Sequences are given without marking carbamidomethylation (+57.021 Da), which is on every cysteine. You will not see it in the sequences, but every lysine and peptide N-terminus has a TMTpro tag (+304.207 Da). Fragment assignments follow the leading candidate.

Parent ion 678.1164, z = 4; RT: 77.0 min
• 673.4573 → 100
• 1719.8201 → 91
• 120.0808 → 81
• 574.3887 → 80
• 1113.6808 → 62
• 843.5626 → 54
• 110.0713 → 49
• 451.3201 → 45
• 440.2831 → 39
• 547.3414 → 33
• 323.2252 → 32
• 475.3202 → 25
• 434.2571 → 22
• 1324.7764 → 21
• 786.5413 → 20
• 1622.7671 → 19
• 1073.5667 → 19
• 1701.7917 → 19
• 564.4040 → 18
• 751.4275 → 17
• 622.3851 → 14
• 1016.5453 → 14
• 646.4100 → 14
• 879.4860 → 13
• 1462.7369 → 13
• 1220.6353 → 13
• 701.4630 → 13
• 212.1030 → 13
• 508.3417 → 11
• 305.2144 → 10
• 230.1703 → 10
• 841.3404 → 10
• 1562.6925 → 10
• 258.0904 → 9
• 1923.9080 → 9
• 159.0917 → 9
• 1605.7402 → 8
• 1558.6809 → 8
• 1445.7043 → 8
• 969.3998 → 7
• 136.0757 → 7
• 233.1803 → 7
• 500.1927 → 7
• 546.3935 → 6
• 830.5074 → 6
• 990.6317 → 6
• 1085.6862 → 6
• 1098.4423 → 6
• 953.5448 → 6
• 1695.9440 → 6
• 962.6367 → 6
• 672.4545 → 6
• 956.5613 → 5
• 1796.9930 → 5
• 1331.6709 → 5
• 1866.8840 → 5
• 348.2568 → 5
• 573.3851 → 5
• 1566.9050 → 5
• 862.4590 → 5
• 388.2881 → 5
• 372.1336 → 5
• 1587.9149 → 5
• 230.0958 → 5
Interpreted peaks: {"451.3201": "y1", "508.3417": "y2", "622.3851": "y3", "751.4275": "y4", "879.4860": "y5", "1016.5453": "y6", "1073.5667": "y7", "1220.6353": "y8", "1462.7369": "y10", "1622.7671": "y11", "1719.8201": "y12", "1866.8840": "y13", "1923.9080": "y14", "475.3202": "b2", "574.3887": "b3", "673.4573": "b4", "786.5413": "b5", "843.5626": "b6", "990.6317": "b7", "862.4590": "y5-NH3", "1331.6709": "y9-NH3", "1445.7043": "y10-NH3", "1605.7402": "y11-NH3", "546.3935": "a3", "962.6367": "a7", "230.0958": "PC-CO internal", "258.0904": "PC internal", "372.1336": "PCN internal", "500.1927": "PCNQ internal", "110.0713": "imm. H", "120.0808": "imm. F", "305.2144": "intact tag"}
Candidate sequences:
#1 GLVVLGFPCNQFGHQENGK (confidence 99%)
Chemical formula: C109[13C]14H191N29[15N]4O33S | Calculated mass: 2708.4354 Da | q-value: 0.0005 | Order taken from the database: G1-L2, N10-Q11

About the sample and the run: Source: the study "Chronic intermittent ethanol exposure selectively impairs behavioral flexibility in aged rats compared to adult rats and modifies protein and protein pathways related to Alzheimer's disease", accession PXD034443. Source organism: Rattus norvegicus. Conditions of this sample: material: hippocampus; time: aged (70 weeks old at start); tmt mix: ethanol gavage and water gavage rats; fraction: 5. For digestion, trypsin was used. Spectrometer: Q Exactive HF.